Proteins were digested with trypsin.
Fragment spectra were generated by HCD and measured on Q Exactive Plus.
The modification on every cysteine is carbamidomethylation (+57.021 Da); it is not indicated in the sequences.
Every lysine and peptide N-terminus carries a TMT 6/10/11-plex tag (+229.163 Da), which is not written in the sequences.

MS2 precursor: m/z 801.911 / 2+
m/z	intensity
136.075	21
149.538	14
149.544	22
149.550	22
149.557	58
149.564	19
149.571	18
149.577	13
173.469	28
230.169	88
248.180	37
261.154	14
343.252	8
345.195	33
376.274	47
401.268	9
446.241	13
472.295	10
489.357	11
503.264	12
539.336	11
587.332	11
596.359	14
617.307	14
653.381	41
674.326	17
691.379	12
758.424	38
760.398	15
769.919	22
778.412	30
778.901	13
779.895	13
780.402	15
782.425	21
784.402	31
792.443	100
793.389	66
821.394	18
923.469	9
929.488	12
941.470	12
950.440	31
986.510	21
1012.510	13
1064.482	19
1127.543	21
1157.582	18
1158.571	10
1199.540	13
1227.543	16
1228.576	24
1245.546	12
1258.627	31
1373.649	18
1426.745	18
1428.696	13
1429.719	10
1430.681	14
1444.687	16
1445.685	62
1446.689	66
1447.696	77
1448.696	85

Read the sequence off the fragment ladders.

Neutral precursor mass: 1601.807 Da, from m/z 801.911 at charge 2+.

The y-ion series, read from the C-terminus, with a start of 19.018 (water plus a proton):
y1 376.274: +357.256 = K(+229.16)
y2 539.336: +163.062 = Y
y3 596.359: +57.023 = G
y4 653.381: +57.022 = G
y5 782.425: +129.044 = E
y6 929.488: +147.063 = F
y7 986.510: +57.022 = G
y9 1157.582: +171.072 = a gap that could be G + N
y10 1258.627: +101.045 = T
Between the last y ion and the whole peptide (MH+): 344.19 = D with the terminal +229.16

b series from the N-terminal end, starting value H+ (1.007):
b1 345.195: +344.188 = D with the terminal +229.16
b2 446.241: +101.046 = T
b3 503.264: +57.023 = G
b4 617.307: +114.043 = N
b5 674.326: +57.019 = G
b6 821.394: +147.068 = F
b7 950.440: +129.046 = E
b? 1064.482: +114.042 = a gap consistent with N, or G + G
b? 1227.543: +163.061 = Y
Interval from the last b ion to the full peptide (MH+ less H2O): 357.26 = K(+229.16)

DTGNGFEGGYK matches; calculated mass 1601.809 Da.

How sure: 99%
Assigned peaks:
136.075 immonium Y
230.169 intact tag
345.195 b1
376.274 y1
446.241 b2
503.264 b3
539.336 y2
596.359 y3
617.307 b4
653.381 y4
674.326 b5
782.425 y5
793.389 prec-NH3^2
821.394 b6
929.488 y6
950.440 b7
986.510 y7
1064.482 b9
1157.582 y9
1227.543 b10
1258.627 y10